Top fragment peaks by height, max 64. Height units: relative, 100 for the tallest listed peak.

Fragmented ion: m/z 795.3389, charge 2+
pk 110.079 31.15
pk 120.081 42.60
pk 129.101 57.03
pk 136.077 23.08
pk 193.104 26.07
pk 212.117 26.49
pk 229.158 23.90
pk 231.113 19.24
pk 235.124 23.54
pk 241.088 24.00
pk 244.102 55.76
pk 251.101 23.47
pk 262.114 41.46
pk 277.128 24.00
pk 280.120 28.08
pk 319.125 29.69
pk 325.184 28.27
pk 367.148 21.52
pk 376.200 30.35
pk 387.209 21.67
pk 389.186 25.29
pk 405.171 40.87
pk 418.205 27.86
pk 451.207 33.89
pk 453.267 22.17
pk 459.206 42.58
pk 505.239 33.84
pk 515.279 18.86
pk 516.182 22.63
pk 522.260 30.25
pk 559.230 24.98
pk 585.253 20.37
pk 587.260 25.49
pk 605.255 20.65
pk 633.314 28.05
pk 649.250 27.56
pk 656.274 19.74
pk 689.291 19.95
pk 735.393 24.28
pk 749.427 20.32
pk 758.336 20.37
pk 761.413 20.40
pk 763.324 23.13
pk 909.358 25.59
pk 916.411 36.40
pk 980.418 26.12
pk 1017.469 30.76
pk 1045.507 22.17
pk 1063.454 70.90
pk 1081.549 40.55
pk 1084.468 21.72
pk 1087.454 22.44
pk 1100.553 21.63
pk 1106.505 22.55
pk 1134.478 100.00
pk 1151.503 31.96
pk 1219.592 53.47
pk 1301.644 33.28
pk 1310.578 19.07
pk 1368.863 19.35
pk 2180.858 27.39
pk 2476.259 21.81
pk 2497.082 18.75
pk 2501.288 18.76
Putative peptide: LDFEQEM(ox)ATAASSSS - high
Chemical formula: C64H100N16O29S
Matched intensity: 21%
Bonds covered: 5 of 14
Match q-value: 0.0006
Fragment ions:
ion	m/z
imm F	120.08
y3	280.12
y4	367.15
b4	505.24
b7	909.36
b8	980.42
b9-CH4SO	1017.47
b9-H2O	1063.45
b10-H2O	1134.48
b12	1310.58

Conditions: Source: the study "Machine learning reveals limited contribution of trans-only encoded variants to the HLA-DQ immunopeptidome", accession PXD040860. The sample analysed here came from Homo sapiens. The sample: run type: fraction series; strain: IHW09090; material: HLA-homozygous B lymphoblastoid cells; medium: RPMI with 15% fetal bovine serum and sodium pyruvate; extract: HLA-DQ-bound peptides (SPVL3 antibody affinity eluate); fraction: RP-HPLC fraction 23. There was no protease digestion in this experiment. Mass spectrometer: TripleTOF 5600.